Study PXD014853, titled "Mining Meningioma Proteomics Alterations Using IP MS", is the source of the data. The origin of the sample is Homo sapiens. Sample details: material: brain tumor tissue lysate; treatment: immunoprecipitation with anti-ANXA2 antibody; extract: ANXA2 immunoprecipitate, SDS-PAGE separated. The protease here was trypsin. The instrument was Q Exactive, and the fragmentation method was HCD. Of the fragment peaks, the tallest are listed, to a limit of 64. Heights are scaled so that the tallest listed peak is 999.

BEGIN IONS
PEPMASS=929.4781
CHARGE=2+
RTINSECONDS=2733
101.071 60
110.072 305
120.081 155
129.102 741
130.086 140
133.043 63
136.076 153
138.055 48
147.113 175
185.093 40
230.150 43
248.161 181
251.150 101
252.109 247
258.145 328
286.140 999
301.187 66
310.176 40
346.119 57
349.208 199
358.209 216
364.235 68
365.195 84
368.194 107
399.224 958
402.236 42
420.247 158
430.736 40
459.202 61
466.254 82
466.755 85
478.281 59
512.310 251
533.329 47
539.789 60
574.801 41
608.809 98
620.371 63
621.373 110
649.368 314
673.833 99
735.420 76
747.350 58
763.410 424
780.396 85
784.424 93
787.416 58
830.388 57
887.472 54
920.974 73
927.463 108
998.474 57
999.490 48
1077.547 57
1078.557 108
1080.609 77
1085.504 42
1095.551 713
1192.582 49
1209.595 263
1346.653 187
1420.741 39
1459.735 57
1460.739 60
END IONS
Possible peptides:
- [+57.0215]-VELLHNPAFC[+57.0215]SLATTK (favoured, 70%)
Neutral mass: 1856.942 Da
Assignments: imm H (110.072), imm F (120.081), a1 (129.102), y1-17 (130.086), imm C(cam) (133.043), y1 (147.113), y2-18 (230.150), y2 (248.161), int LH (251.150), int HN (252.109), a2 (258.145), b2 (286.140), y3 (349.208), int LLH (364.235), int LHN (365.195), b3 (399.224), y4-18 (402.236), y4 (420.247), b8^2+ (466.254), b8^2+ isotope (466.755), int LLHN (478.281), b4 (512.310), y5 (533.329), b9^2+ (539.789), a5 (621.373), b5 (649.368), y12^2+ (673.833), a6 (735.420), b6 (763.410), y7 (780.396), prec-17^2+ (920.974), y8 (927.463), y10-18 (1077.547), y10 (1095.551), y11 (1209.595), y12 (1346.653), y13 (1459.735), y13 isotope (1460.739)